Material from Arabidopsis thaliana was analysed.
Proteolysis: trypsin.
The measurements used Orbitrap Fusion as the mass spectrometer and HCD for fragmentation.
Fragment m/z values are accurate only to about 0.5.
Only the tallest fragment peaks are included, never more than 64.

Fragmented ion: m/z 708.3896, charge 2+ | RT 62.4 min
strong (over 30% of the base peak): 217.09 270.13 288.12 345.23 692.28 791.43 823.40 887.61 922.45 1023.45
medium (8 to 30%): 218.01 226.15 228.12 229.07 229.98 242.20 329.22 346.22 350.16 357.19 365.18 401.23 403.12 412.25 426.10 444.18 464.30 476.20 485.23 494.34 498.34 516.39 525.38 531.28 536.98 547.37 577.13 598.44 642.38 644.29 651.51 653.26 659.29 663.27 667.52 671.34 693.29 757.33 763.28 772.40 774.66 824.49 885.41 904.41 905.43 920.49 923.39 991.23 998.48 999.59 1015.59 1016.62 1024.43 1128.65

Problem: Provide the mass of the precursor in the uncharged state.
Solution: It comes to 1414.765 Da, via (m/z − 1.00728) × 2.

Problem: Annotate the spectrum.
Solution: 217.09 = y2, 270.13 = b3-H2O, 288.12 = b3, 345.23 = y3, 401.23 = b4, 444.18 = y4, 531.28 = y5, 642.38 = y6-NH3, 644.29 = b6, 659.29 = y6, 757.33 = b7, 772.40 = y7, 885.41 = b8, 887.61 = y8, 998.48 = y9-NH3, 999.59 = y9-NH3 iso1, 1015.59 = y9, 1016.62 = y9 iso1, 1128.65 = y10

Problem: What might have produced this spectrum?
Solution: SSLLQDIQSVKPT - high